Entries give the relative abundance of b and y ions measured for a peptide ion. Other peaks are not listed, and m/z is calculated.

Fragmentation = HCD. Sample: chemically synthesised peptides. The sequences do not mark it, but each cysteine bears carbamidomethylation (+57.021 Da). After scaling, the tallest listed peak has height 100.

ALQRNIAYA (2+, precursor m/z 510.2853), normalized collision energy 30
185.128	7	b_2
253.118	46	y_2
292.169	4	b_5^2+
348.711	13	b_6^2+
384.230	6	b_7^2+
469.288	3	b_4
583.331	17	b_5
696.415	28	b_6
707.383	3	y_6
767.452	100	b_7
835.442	10	y_7
930.516	7	b_8

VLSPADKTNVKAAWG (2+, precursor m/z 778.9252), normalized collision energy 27
213.160	47	b_2
262.119	28	y_2
300.192	33	b_3
532.288	10	y_5
583.309	29	b_6
612.851	26	b_12^2+
629.333	100	y_12^2+
648.370	29	b_13^2+
672.849	76	y_13^2+
729.391	10	y_14^2+
741.409	22	b_14^2+
846.447	9	y_8
926.494	9	b_9
974.542	9	y_9
1025.563	10	b_10
1153.658	10	b_11
1257.659	24	y_12
1295.732	7	b_13
1344.691	14	y_13

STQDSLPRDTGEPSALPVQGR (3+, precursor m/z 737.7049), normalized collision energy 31
175.119	8	y_1
189.087	7	b_2
232.140	3	y_2
278.664	12	y_5^2+
317.146	2	b_3
360.199	6	y_3
432.173	4	b_4
459.267	6	y_4
462.767	13	y_9^2+
519.205	2	b_5
556.320	100	y_5
669.404	19	y_6
729.341	4	b_7
740.441	18	y_7
741.887	2	y_14^2+
771.855	2	b_15^2+
790.413	43	y_15^2+
827.473	23	y_8
846.955	10	y_16^2+
890.471	29	y_17^2+
924.526	37	y_9
947.984	27	y_18^2+
1000.469	3	b_9
1012.014	13	y_19^2+
1101.517	2	b_10
1110.590	2	y_11
1158.539	5	b_11
1287.581	35	b_12
1655.787	2	b_16

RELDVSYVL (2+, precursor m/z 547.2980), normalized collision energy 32
132.102	12	y_1
231.170	15	y_2
350.685	2	b_6^2+
399.235	1	b_3
514.262	15	b_4
613.330	8	b_5
700.362	42	b_6
863.426	100	b_7
962.494	17	b_8

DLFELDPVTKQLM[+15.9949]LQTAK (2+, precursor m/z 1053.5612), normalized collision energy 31
147.113	18	y_1
218.150	12	y_2
229.118	58	b_2
319.198	33	y_3
376.187	65	b_3
447.256	15	y_4
505.229	100	b_4
538.810	4	y_9^2+
560.340	16	y_5
589.334	8	y_10^2+
618.313	20	b_5
687.395	96	y_12^2+
700.377	4	b_12^2+
707.376	12	y_6
733.340	16	b_6
744.908	16	y_13^2+
773.895	6	b_13^2+
801.450	12	y_14^2+
820.460	11	y_7
830.437	3	b_14^2+
865.971	13	y_15^2+
929.461	11	b_8
939.506	17	y_16^2+
948.518	15	y_8
996.048	4	y_17^2+
1076.613	14	y_9
1177.661	23	y_10
1276.729	4	y_11
1373.782	76	y_12
1399.747	11	b_12
1488.809	26	y_13
1546.782	4	b_13
1601.893	10	y_14
1659.866	3	b_14
1730.936	4	y_15

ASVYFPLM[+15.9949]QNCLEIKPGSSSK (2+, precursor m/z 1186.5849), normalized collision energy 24
258.145	8	b_3
421.208	17	b_4
562.283	100	y_6
568.277	17	b_5
690.378	42	y_7
803.462	17	y_8
902.950	100	y_16^2+
932.505	8	y_9
976.484	50	y_17^2+
1058.016	25	y_18^2+
1447.721	8	y_13
1682.792	17	b_14
1804.893	33	y_16
1810.887	8	b_15

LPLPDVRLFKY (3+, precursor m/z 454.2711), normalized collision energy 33
182.081	17	y_1
211.144	47	b_2
310.176	8	y_2
324.228	4	b_3
413.253	42	y_6^2+
470.766	2	y_7^2+
519.293	100	y_8^2+
536.308	4	b_5
575.835	15	y_9^2+
624.361	3	y_10^2+
726.430	2	y_5
825.498	25	y_6
940.525	10	y_7
1037.578	55	y_8
1150.662	2	y_9

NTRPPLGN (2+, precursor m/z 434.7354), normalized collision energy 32
133.061	100	y_1
190.082	76	y_2
216.098	14	b_2
372.199	68	b_3
469.252	20	b_4
497.272	67	y_5
653.373	83	y_6
679.389	48	b_6
736.410	47	b_7
754.421	40	y_7

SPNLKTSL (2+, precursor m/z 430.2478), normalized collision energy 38
132.102	73	y_1
185.092	67	b_2
219.134	51	y_2
270.661	2	b_5^2+
299.135	24	b_3
320.182	16	y_3
321.184	17	b_6^2+
386.732	37	y_7^2+
412.219	12	b_4
448.277	100	y_4
540.314	4	b_5
561.361	30	y_5
641.362	12	b_6
675.404	40	y_6
728.394	2	b_7
772.456	2	y_7

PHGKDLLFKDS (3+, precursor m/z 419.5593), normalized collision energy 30
106.050	19	y_1
221.077	12	y_2
235.119	77	b_2
248.624	5	y_4^2+
268.135	30	b_5^2+
292.140	5	b_3
305.166	11	y_5^2+
324.677	30	b_6^2+
349.172	61	y_3
420.235	32	b_4
454.753	7	b_8^2+
496.240	100	y_4
511.779	19	y_9^2+
535.262	21	b_5
576.314	9	b_10^2+
580.309	54	y_10^2+
609.324	35	y_5
648.346	21	b_6
722.408	9	y_6
837.435	9	y_7
908.499	7	b_8